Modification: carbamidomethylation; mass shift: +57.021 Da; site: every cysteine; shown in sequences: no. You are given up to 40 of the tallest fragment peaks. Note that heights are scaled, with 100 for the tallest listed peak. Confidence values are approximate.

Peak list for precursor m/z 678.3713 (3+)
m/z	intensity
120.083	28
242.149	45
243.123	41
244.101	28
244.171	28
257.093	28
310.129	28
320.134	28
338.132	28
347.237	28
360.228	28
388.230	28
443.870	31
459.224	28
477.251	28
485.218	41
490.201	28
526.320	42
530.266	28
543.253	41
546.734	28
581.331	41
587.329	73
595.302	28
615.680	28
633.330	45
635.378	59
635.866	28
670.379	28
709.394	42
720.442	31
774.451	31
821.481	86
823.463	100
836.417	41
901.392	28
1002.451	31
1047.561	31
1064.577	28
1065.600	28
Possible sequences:
* IPPDATLIFEIELYAVTK, probability 90%
Modifications: none
Formula: C97H153N19O28
Theoretical neutral mass: 2032.1132 Da
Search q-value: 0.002
Protein's organism: Homo sapiens
Order taken from the database: I1-T6, E10-I11, E12-L13, Y14-K18
Identified fragments: 120.083 imm. F | 581.331 y5 | 595.302 b6 | 821.481 b8 | 823.463 y7 | 1047.561 y9-H2O | 1065.600 y9

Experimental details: The material is from Homo sapiens. The digest was prepared with trypsin. The measurements were made on TripleTOF 5600.